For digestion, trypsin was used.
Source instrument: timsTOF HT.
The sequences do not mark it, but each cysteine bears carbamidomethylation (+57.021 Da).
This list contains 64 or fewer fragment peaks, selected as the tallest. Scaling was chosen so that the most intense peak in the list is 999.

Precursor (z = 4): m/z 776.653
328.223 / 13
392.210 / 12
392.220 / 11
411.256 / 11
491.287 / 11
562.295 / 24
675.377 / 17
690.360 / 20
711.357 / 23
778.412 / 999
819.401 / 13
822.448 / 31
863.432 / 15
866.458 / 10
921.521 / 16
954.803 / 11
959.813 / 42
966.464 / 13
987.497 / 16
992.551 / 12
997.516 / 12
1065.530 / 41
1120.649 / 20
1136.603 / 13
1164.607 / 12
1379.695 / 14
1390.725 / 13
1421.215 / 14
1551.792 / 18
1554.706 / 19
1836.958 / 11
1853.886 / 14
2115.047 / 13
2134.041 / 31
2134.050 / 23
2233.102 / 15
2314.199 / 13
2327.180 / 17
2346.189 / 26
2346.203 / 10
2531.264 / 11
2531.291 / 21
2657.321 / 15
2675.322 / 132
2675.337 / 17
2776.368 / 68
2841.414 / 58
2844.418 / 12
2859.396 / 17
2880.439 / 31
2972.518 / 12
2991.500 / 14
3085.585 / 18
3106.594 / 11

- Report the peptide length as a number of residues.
  29 amino acid residues.

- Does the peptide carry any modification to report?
  Modifications to report: none.

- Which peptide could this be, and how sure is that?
  IITTSGGGALVCHTQEDKDKAVFLSTQAR
ID confidence: near certain, 99%

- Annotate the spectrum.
  328.22 b3, 411.26 b4-H2O, 562.30 y5, 675.38 y6, 822.45 y7, 863.43 y24³⁺, 921.52 y8, 959.81 y27³⁺, 987.50 y17²⁺, 992.55 y9, 997.52 y28³⁺, 1120.65 y10, 1164.61 y20-H2O²⁺, 1379.70 y26-H2O²⁺, 1421.22 b27-NH3²⁺, 1836.96 y16, 2134.04 y18, 2233.10 y19, 2346.19 y20, 2531.26 y23, 2657.32 y25-H2O, 2675.32 y25, 2776.37 y26, 2841.41 b27-NH3, 2859.40 y27-H2O, 2972.52 y28-H2O

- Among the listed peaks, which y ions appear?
  y5, y6, y7, y8, y9, y10, y16, y17, y18, y19, y20, y23, y24, y25, y26, y27 and y28.

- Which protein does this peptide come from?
  GDP-perosamine synthase (D1631_06950, A0A3M7TDL3), residues 192 to 220 (shared; other genes: 1).

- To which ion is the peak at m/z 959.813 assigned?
  m/z 959.813 is due to y27³⁺, that is, the last 27 residues (TTSGGGALVCHTQEDKDKAVFLSTQAR), charge 3+.